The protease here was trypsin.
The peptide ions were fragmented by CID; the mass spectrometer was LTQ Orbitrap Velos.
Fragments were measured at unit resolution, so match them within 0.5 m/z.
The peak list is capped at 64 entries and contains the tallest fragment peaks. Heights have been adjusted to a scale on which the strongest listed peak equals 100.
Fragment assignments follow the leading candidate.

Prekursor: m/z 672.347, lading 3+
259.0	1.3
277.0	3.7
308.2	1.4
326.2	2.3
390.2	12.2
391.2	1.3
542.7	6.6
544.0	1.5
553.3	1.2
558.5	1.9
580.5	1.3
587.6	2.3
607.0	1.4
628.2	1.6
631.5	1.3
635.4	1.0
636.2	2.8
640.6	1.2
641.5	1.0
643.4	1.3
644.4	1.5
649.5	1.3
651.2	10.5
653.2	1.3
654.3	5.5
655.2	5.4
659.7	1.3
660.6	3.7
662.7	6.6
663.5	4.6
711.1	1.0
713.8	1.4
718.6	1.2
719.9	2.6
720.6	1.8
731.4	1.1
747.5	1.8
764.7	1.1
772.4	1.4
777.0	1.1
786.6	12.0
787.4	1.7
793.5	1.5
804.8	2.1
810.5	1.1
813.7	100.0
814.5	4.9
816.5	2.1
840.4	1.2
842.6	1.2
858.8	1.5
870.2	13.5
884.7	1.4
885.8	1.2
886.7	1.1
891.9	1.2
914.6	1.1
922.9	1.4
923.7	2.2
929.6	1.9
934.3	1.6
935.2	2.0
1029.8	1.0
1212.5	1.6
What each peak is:
- 816.5: y7
- 813.7: y15^2
- 542.7: y15^3
- 870.2: y16^2
- 277.0: b2
- 390.2: b3
- 391.2: b3 M+1
Likeliest peptide: M[+15.9949]EIPEGSNLVLGQSHFIK
Chance of being right: 0.95
Could also be: none
PTMs: oxidation on M1 | Chemical formula: C89H143N23O28S | Matched intensity: 53% | Bond coverage: 3 of 17 | Stretches of unproven order: M1-E2, P4-L11, G12-K18